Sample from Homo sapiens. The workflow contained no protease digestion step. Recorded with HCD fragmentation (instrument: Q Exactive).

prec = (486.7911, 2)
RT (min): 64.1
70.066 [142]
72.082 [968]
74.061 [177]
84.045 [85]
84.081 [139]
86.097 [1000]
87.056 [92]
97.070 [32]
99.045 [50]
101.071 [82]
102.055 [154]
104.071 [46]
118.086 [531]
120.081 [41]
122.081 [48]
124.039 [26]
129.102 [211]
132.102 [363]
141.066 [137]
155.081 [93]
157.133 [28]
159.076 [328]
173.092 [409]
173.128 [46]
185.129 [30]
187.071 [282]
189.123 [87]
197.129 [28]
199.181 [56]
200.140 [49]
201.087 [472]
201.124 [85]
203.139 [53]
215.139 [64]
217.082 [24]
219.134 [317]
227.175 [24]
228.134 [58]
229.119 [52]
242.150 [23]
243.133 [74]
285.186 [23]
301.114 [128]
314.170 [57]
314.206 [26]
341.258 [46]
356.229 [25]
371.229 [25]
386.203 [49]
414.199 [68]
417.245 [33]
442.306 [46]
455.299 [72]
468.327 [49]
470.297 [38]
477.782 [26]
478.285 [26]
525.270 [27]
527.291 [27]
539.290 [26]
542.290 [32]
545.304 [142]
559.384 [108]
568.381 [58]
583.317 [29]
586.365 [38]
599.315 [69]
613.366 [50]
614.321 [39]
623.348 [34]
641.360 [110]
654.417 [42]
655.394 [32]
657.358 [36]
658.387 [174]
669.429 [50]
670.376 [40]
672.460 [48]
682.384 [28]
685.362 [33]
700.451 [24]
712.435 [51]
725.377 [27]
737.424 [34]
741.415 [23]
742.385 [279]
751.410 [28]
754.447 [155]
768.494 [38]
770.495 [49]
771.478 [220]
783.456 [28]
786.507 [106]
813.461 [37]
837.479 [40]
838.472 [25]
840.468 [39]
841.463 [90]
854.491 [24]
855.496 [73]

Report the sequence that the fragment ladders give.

A neutral mass of 971.568 Da follows from the precursor at m/z 486.7911 with charge 2+.

For the y series, read from the C-terminus and start from water plus a proton (19.018):
y1 118.086: +99.068 = V
y2 219.134: +101.048 = T
y? 559.384: +340.250 = an unread stretch
y? 672.460: +113.076 = L/I
y? 786.507: +114.047 = N
MH+ - last y ion: 186.07 = a gap that fits W, or A + D, or E + G (order open)

b series, N-terminal residue first, counted from a proton (1.007):
b? 187.071: +186.064 = a gap that fits W, or A + D, or E + G (order open)
b? 301.114: +114.043 = N
b? 414.199: +113.085 = L/I
b? 542.290: +128.091 = K
b? 641.360: +99.070 = V
b? 754.447: +113.087 = L/I
b? 855.496: +101.049 = T
How far from the last b ion to MH+ minus water? 99.07 = V

These singly charged ions give only part of the sequence: <186.064>NLKVLTV. Any L could be I.

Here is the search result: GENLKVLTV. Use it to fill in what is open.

186.064 = GE (calculated 186.064)
Peptide mass: 971.565 Da (calculated).

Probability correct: 99%
Peak labels: 72.082 -> imm V; 74.061 -> imm T; 84.045 -> imm E-H2O; 84.081 -> imm K-NH3; 86.097 -> imm L/I; 87.056 -> imm N; 102.055 -> imm E; 118.086 -> y1; 159.076 -> a2; 187.071 -> b2; 197.129 -> int(LT-H2O); 200.140 -> int(NL-CO); 201.124 -> y2-H2O; 215.139 -> int(LT); 219.134 -> y2; 228.134 -> int(NL); 301.114 -> b3; 314.206 -> y3-H2O; 356.229 -> int(NLK); 386.203 -> a4; 414.199 -> b4; 442.306 -> int(KVLT); 455.299 -> int(NLKV); 477.782 -> prec-H2O++; 478.285 -> prec-H2O++ 13C; 525.270 -> b5-NH3; 542.290 -> b5; 559.384 -> y5; 613.366 -> a6; 623.348 -> b6-H2O; 641.360 -> b6; 672.460 -> y6; 737.424 -> b7-NH3; 754.447 -> b7; 768.494 -> y7-H2O; 786.507 -> y7; 837.479 -> b8-H2O; 838.472 -> b8-NH3; 855.496 -> b8